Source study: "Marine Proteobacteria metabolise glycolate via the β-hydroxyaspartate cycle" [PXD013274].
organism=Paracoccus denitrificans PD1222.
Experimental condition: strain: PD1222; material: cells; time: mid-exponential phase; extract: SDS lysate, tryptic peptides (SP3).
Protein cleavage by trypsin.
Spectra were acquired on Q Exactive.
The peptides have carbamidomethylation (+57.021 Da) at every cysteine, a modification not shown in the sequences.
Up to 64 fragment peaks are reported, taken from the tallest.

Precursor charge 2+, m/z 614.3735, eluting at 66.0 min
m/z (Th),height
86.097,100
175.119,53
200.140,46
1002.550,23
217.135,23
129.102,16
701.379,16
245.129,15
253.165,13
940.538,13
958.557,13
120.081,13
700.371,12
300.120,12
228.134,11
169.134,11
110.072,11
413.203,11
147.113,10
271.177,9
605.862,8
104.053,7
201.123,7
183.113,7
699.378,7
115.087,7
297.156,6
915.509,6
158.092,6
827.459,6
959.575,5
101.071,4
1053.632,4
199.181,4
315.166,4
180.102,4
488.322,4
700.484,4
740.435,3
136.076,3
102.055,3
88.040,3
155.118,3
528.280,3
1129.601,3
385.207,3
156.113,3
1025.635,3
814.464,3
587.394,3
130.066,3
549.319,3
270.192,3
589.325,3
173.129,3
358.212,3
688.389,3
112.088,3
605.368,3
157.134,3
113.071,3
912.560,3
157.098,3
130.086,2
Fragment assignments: immonium L/I 86.097, immonium E 102.055, immonium R-NH3 112.088, y1-NH3 158.092, SI-CO internal 173.129, y1 175.119, SI-H2O internal 183.113, SI internal 201.123, b2-NH3 253.165, b2 270.192, y2-NH3 271.177, y4 488.322, b4 528.280, y9-NH3(2+) 549.319, y5 587.394, parent-H2O(2+) 605.368, parent-NH3(2+) 605.862, y6 700.484, b6 740.435, b7 827.459, b8 940.538, y8 958.557, a9 1025.635, b9 1053.632
Rank 1: LREELVSILR (confident, 99%)
Modifications: none | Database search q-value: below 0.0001 | Protein's organism: Paracoccus denitrificans | Precursor neutral mass: 1226.732 Da | Residues the ladder does not order: L1-R2